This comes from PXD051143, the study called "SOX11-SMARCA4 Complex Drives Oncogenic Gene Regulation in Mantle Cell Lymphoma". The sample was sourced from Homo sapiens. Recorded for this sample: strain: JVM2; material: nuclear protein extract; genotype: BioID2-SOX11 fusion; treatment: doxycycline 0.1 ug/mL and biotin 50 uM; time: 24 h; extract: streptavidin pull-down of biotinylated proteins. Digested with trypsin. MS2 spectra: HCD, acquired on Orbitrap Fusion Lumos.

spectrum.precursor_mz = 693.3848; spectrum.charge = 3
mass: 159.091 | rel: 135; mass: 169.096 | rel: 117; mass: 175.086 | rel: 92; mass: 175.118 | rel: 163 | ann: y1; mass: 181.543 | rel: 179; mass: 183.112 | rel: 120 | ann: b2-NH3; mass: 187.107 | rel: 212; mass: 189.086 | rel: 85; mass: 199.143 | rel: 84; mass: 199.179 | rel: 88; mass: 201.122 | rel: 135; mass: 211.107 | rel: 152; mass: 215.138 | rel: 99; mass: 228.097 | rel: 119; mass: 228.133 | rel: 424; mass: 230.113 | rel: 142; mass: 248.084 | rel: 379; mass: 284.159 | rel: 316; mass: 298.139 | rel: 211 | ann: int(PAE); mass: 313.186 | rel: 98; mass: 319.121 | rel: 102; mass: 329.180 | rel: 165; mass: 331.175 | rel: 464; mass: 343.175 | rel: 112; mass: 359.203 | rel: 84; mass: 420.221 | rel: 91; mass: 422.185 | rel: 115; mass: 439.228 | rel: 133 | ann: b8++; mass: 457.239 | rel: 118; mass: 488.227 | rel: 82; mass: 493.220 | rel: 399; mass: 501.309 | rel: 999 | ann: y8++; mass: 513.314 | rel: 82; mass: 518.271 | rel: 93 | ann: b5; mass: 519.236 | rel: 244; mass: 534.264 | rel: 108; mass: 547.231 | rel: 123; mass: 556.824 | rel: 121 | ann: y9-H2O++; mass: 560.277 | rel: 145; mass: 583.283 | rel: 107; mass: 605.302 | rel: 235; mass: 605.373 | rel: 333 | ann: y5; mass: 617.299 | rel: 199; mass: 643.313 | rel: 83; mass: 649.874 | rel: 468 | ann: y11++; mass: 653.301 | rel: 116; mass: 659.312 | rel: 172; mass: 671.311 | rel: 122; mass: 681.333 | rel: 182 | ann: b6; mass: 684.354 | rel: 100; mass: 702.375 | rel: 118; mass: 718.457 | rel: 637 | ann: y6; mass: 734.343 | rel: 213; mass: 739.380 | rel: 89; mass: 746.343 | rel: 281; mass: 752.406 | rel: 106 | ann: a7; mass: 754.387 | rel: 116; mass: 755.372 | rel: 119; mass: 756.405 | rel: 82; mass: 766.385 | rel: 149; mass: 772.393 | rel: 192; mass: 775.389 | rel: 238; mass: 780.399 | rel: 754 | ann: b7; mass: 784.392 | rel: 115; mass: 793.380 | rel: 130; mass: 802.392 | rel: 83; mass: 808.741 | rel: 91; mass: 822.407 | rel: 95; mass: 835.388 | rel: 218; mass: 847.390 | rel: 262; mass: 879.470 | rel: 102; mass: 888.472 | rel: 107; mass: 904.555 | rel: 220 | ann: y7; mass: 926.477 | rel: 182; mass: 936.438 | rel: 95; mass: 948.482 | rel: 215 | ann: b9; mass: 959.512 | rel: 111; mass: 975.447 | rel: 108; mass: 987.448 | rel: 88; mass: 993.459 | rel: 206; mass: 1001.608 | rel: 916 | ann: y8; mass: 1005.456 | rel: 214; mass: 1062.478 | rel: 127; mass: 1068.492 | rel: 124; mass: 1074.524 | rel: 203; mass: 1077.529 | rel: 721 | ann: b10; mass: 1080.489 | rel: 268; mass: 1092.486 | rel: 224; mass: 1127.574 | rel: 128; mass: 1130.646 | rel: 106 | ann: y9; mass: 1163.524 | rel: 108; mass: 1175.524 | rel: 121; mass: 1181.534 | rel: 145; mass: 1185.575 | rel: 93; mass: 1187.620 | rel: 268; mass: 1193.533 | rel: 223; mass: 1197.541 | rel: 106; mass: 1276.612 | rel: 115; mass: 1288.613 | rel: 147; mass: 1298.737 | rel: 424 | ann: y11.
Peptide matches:
* KAGNFYVPAEPK[+58.0055]LAFVIR (confidence 0.75)